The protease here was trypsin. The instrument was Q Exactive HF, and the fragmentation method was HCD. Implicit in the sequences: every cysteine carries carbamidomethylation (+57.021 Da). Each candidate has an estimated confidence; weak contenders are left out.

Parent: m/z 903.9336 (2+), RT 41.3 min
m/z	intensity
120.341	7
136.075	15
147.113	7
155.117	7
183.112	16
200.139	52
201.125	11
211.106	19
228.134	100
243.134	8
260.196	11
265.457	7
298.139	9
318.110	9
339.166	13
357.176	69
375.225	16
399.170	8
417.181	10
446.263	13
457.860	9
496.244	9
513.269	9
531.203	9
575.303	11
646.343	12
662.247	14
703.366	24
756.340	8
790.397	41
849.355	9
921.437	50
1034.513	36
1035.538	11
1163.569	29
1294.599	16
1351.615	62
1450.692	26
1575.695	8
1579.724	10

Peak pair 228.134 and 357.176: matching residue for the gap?
Subtraction gives 129.042, which matches the residue mass of glutamate (E) (129.043).

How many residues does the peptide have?
It has 17 residues.

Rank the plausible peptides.
NLEVGMEIMSGAEADIK 99%

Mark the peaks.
[(147.11, "y1"), (200.14, "a2"), (211.11, "b2-NH3"), (228.13, "b2"), (243.13, "int LE"), (260.20, "y2"), (318.11, "int GME"), (339.17, "b3-H2O"), (357.18, "b3"), (375.23, "y3"), (417.18, "int EVGM"), (446.26, "y4"), (496.24, "b5-NH3"), (513.27, "b5"), (575.30, "y5"), (646.34, "y6"), (703.37, "y7"), (790.40, "y8"), (921.44, "y9"), (1034.51, "y10"), (1163.57, "y11"), (1294.60, "y12"), (1351.62, "y13"), (1450.69, "y14"), (1579.72, "y15")]